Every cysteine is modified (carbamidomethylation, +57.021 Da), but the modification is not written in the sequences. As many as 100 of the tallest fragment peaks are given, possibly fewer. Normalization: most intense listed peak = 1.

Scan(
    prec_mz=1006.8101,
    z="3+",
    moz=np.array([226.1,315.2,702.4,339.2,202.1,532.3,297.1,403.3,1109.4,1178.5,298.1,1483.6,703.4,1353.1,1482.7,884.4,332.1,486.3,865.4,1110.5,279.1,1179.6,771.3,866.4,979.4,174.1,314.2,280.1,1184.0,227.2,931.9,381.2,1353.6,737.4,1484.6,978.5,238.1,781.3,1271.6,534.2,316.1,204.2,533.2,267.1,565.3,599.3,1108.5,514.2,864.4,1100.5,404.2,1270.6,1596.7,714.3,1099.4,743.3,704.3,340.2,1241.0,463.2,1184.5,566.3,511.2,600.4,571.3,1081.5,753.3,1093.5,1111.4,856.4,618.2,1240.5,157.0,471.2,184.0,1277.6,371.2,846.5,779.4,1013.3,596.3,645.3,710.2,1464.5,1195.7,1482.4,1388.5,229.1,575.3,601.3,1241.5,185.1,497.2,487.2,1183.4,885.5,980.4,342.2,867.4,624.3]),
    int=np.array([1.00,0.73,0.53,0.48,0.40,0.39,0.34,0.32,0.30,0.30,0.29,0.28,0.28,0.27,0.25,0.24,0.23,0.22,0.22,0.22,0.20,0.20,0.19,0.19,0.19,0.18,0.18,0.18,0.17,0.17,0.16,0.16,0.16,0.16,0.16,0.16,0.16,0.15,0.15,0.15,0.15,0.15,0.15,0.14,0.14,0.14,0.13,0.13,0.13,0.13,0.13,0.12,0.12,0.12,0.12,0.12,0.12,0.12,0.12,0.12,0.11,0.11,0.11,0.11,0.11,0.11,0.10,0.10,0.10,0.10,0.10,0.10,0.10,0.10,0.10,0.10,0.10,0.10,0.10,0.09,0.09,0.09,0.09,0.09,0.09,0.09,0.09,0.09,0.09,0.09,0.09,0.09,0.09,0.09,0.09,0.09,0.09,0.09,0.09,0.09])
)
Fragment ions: 204.2 [y2] | 332.1 [y3] | 403.3 [y4] | 532.3 [y5] | 645.3 [y6] | 702.4 [y7] | 865.4 [y8] | 978.5 [y9] | 1093.5 [y10] | 1482.7 [y14] | 1353.1 [y24^2] | 202.1 [b2] | 315.2 [b3] | 314.2 [y3-H2O] | 514.2 [y5-H2O] | 297.1 [b3-H2O] | 1178.5 [b21-H2O^2] | 174.1 [a2] | 533.2 [y5 M+1] | 703.4 [y7 M+1] | 1483.6 [y14 M+1]
Peptide candidates:
* NSLPQIFIDEEHIGGCDDLYGLEAQGK	very high
Error: +0.3 ppm; Explained intensity: 33%; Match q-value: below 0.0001; Taxon: Trichodesmium erythraeum; Order not fixed by the main ion series: N1-S2, P4-I13, G14-D17, G26-K27

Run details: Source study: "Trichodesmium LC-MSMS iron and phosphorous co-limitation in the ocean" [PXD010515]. Source species: Trichodesmium erythraeum IMS101. The sample: strain: IMS101. The sample was digested using trypsin. The mass spectrometer was Orbitrap Fusion. Expect fragment mass errors of up to 0.5 m/z.